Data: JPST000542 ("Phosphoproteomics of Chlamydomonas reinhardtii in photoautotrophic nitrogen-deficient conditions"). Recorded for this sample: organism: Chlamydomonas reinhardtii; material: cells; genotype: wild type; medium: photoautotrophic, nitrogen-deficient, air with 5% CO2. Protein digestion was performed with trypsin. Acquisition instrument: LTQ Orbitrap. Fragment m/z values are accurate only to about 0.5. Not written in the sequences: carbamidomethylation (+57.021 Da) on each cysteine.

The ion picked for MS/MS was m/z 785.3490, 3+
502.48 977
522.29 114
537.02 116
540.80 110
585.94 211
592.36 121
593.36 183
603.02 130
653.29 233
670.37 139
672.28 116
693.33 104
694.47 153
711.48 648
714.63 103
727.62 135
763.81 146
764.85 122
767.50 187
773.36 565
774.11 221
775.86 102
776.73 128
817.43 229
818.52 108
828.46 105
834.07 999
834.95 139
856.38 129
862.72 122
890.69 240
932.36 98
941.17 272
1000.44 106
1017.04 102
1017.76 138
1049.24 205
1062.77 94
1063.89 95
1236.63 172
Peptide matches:
  QEDTTLFGYES[+79.9663]PPDTPALHR, 85%
Error: -0.5 ppm; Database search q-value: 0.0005; Neutral mass: 2353.025 Da; Order taken from the database: Q1-E2, D3-T4, F7-E10, P16-R20
Peaks accounted for: {"502.48": "y9++", "537.02": "y10-H3PO4++", "585.94": "y10++", "593.36": "y5", "670.37": "b6-H2O", "694.47": "y6", "711.48": "y13-H3PO4++", "773.36": "b13++", "817.43": "b7-H2O", "818.52": "b7-H2O M+1", "834.07": "y14++", "890.69": "y15++", "941.17": "y16++", "1049.24": "y18++"}